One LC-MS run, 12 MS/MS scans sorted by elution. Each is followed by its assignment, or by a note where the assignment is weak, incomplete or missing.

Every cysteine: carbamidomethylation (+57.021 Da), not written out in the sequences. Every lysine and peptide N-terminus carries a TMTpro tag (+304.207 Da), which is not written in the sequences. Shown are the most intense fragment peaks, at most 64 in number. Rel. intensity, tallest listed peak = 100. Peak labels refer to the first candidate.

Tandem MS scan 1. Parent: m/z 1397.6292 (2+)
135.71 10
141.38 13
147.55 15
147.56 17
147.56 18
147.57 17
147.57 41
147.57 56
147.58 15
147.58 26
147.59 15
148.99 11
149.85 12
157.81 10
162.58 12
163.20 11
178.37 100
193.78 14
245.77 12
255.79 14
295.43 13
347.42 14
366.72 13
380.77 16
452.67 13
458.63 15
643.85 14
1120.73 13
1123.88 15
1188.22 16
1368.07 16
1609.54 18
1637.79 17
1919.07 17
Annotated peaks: no assignments
Proposed peptides: unknown

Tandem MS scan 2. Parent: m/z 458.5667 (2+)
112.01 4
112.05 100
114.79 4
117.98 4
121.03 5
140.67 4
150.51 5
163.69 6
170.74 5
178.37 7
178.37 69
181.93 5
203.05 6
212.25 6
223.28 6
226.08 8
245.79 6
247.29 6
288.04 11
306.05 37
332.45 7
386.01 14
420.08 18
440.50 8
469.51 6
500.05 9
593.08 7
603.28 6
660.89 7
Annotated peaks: no assignments
Proposed peptides: no peptide assigned

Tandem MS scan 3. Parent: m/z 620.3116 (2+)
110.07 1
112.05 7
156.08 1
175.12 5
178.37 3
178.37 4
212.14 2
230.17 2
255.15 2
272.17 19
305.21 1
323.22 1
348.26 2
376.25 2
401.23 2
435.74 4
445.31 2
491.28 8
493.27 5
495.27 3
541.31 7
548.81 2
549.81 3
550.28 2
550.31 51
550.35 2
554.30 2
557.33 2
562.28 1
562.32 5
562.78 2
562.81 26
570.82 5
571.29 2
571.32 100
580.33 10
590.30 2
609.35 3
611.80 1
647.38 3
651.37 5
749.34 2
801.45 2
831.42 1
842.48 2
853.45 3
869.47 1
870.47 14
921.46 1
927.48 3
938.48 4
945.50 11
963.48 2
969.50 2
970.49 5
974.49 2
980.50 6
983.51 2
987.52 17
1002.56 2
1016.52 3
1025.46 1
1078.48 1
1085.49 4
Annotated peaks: no assignments
Proposed peptides: unidentified

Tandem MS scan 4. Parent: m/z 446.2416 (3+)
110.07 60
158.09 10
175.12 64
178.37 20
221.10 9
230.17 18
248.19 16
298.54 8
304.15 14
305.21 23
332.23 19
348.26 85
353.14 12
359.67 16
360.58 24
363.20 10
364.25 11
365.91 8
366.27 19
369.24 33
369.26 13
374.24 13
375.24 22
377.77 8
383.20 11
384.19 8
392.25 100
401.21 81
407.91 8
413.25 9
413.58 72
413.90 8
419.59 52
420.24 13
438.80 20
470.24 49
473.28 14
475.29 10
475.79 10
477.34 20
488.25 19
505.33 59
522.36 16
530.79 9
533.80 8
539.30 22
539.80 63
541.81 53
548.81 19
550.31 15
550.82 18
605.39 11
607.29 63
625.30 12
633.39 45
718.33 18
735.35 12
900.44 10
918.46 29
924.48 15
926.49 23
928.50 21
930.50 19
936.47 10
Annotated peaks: no assignments
Proposed peptides: unknown

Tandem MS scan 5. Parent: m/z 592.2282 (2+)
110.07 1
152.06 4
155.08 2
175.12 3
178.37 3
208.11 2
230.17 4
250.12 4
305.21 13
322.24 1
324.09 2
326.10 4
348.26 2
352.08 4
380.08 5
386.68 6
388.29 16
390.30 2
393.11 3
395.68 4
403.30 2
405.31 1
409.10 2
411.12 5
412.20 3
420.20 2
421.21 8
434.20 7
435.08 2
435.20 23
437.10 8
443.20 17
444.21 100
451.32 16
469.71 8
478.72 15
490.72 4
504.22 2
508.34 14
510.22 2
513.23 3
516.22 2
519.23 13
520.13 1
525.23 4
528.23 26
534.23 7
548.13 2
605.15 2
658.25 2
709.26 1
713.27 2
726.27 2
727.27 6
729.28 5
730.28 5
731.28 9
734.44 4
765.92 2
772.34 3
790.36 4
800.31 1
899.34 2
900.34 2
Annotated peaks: no assignments
Proposed peptides: unassigned

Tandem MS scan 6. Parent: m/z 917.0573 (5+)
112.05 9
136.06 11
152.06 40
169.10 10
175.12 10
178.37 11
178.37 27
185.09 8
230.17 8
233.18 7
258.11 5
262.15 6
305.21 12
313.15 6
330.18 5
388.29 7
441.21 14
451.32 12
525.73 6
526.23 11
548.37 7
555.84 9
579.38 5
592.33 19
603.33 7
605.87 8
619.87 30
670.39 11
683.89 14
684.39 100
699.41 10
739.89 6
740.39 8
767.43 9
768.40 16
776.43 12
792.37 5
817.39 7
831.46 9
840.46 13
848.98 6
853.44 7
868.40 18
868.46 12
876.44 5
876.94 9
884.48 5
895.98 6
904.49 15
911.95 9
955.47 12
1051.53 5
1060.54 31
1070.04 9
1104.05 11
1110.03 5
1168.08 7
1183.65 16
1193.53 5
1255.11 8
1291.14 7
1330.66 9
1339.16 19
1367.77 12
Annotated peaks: no assignments
Proposed peptides: unknown

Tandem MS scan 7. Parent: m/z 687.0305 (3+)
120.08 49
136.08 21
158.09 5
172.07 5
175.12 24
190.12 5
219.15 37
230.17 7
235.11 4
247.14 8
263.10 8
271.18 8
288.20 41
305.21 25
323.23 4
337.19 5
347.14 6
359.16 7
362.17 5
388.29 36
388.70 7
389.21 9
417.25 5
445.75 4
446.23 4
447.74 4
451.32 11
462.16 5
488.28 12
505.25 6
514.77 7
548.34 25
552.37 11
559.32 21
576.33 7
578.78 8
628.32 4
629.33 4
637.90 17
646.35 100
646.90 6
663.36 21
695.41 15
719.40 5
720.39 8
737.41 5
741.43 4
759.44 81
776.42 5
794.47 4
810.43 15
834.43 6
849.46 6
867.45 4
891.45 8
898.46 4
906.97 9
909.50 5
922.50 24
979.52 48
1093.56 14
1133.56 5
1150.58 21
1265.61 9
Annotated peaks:
y1	175.12
b3	576.33
b5	776.42
b6	891.45
y1-NH3	158.09
a3	548.34
imm F	120.08
intact tag	305.21
Proposed peptides:
  VGDEADFTLRIFSER, 0.50

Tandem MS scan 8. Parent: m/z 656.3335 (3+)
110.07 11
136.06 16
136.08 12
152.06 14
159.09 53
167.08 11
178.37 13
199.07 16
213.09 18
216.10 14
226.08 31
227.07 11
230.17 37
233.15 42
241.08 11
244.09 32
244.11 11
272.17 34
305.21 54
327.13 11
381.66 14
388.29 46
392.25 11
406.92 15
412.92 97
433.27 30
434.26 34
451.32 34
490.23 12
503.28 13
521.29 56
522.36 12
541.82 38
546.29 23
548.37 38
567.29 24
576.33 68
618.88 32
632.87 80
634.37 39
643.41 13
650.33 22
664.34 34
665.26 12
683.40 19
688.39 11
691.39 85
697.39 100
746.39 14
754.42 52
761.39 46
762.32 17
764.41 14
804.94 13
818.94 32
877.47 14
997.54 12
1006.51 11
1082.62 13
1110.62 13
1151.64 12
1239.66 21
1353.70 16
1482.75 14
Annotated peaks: no assignments
Proposed peptides: unassigned

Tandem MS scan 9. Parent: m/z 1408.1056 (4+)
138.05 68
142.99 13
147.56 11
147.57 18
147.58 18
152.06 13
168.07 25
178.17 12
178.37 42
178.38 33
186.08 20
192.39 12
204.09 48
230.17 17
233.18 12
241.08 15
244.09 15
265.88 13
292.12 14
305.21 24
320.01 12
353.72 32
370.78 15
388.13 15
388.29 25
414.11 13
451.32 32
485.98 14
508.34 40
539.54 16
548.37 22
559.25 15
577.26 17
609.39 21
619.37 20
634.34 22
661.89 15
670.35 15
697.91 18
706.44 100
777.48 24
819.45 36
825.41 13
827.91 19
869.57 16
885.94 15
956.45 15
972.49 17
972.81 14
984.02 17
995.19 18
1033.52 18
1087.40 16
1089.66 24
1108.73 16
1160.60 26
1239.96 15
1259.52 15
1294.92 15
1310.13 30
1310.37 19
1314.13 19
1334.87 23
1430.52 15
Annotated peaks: no assignments
Proposed peptides: not identified

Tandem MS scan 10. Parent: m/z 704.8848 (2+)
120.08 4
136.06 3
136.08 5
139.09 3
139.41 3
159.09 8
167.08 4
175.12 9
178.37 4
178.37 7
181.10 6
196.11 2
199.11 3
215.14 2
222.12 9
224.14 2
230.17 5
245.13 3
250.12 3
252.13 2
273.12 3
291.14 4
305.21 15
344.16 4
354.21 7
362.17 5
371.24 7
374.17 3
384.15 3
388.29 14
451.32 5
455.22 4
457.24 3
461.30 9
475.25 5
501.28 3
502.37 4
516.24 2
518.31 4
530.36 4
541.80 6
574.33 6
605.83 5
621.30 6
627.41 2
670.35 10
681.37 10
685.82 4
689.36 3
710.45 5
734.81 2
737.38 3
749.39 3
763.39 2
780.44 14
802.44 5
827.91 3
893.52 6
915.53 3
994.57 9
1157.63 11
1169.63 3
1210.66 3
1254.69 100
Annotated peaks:
y1	175.12
y5	501.28
b5	780.44
a2	461.30
intact tag	305.21
Proposed peptides:
  SPGHPGAGAPTR, 0.30
  NCIGRELSR, 0.05

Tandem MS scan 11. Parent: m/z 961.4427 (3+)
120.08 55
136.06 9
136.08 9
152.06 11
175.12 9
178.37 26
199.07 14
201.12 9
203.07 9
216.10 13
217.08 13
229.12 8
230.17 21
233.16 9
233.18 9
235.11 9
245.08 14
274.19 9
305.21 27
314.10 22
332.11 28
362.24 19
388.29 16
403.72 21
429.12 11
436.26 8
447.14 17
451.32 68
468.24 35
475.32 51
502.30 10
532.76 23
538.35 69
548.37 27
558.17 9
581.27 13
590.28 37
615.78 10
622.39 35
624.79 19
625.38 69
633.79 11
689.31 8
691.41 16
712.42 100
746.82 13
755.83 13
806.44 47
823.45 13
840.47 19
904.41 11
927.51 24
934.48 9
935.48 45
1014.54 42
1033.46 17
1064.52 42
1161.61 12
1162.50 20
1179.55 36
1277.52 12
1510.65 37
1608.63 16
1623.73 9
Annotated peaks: no assignments
Proposed peptides: unknown

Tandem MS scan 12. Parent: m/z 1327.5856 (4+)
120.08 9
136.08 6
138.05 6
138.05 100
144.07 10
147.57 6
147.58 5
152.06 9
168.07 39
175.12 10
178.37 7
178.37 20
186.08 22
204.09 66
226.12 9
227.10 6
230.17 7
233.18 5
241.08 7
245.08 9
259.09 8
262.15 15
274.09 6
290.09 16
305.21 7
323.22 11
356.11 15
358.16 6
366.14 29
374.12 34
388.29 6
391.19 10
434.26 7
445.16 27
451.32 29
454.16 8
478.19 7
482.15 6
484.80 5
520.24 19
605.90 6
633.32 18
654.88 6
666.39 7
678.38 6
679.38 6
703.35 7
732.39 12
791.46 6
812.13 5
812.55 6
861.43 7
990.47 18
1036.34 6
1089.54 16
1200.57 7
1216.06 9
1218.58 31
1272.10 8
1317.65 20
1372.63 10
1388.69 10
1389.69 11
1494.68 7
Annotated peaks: no assignments
Proposed peptides: unidentified

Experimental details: Sample source (organism): Mus musculus. Recorded for this sample: material: pancreas tissue; extract: phosphopeptide enrichment (Fe-NTA). Protease for the digest: trypsin. Precursors were fragmented using HCD; instrument: Orbitrap Fusion Lumos.